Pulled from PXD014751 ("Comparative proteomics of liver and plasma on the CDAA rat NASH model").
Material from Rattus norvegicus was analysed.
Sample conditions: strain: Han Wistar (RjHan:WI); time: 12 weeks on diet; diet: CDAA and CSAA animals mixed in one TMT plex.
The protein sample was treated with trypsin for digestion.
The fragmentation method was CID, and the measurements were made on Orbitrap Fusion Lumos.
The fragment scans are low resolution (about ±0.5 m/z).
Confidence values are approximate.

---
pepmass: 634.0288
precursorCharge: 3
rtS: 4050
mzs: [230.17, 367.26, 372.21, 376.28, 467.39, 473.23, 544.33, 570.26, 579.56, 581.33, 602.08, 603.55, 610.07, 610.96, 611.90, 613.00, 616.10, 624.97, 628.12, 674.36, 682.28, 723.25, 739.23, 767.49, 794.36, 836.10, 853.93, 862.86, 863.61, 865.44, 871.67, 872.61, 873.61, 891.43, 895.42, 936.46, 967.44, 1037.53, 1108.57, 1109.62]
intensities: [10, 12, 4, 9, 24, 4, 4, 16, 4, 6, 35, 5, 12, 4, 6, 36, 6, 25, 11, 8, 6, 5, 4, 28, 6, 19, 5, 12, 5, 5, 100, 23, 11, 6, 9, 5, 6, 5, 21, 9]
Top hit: [TMT6plex]-HGEEGVEAEK[TMT6plex]K[TMT6plex]
Confidence: 0.99
Elemental formula: C74[13C]12H141N18[15N]3O26 | Calculated mass: 1899.0670 Da | Cleavages seen: 7 of 10 | Measured neutral mass: 1899.065 Da | Order not shown by the fragments: G2-E3, V6-E7, E9-K10
Peak annotations:
m/z 367.26: b1
m/z 376.28: y1
m/z 467.39: y4(2+)
m/z 581.33: y6(2+)
m/z 610.07: y7(2+)
m/z 628.12: prec-H2O(3+)
m/z 674.36: y8(2+)
m/z 682.28: b4
m/z 767.49: y10(2+)
m/z 862.86: y3
m/z 967.44: b7